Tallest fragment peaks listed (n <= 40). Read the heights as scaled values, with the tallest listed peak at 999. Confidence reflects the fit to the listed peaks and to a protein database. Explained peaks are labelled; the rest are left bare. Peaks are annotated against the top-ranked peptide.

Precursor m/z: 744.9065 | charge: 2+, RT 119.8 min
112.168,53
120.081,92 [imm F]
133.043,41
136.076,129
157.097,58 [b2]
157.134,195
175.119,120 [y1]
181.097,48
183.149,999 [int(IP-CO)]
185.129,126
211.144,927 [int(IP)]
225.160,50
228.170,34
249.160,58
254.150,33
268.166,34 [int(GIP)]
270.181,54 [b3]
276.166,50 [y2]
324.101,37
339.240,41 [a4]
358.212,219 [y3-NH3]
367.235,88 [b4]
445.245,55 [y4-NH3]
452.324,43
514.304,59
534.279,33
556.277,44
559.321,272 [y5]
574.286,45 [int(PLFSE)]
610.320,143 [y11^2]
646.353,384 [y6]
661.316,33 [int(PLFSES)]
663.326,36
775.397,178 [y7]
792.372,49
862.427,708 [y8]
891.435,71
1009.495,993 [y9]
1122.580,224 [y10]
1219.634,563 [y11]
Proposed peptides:
1. VGIPLFSESPSVTR (confidence 99%)
Error: +0.0 ppm
Cleavages seen: 10 of 13
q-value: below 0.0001
From protein: CCHC-type domain-containing protein (LtaPh_3328900, A0A640KSM6)
Position in protein: 289-302

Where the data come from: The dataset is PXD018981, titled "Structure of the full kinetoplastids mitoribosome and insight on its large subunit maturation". Species listed for the study: Leishmania tarentolae and Trypanosoma cruzi cruzi. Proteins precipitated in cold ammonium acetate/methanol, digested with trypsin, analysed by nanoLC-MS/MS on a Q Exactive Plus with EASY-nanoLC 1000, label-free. The protease used was trypsin. Fragmentation method: HCD.